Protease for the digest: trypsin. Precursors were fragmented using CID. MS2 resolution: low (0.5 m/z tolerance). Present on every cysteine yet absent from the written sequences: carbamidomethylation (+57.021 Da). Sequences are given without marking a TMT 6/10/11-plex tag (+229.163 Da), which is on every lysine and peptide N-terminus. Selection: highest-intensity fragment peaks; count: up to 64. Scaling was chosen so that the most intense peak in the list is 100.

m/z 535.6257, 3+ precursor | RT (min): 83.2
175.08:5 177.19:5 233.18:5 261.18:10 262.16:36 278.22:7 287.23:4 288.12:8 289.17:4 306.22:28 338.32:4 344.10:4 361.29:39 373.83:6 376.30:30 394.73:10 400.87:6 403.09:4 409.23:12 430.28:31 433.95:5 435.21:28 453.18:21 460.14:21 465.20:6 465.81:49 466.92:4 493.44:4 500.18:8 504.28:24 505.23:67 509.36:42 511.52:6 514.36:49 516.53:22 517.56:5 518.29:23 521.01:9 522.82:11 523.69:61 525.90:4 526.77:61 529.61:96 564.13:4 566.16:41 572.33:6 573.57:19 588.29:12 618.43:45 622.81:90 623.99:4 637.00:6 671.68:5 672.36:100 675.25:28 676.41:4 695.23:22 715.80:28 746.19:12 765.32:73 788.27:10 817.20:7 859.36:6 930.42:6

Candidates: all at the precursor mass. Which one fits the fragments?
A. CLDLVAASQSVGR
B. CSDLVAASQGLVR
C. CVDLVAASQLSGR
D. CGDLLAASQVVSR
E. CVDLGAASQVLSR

The answer is D, CGDLLAASQVVSR.

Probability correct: 99%
Peak labels: [(175.08, "y1"), (262.16, "y2"), (344.10, "y3-17"), (361.29, "y3"), (373.83, "y7(2+)"), (394.73, "b5(2+)"), (409.23, "y8(2+)"), (430.28, "b6(2+)"), (460.14, "y4"), (465.81, "y9(2+) or b7(2+)"), (500.18, "b8-18(2+)"), (509.36, "b8(2+)"), (529.61, "p-18(3+)"), (573.57, "b9(2+)"), (588.29, "y5"), (622.81, "b10(2+)"), (672.36, "b11(2+)"), (675.25, "b4 or y6"), (715.80, "b12(2+)"), (746.19, "y7"), (788.27, "b5"), (859.36, "b6")]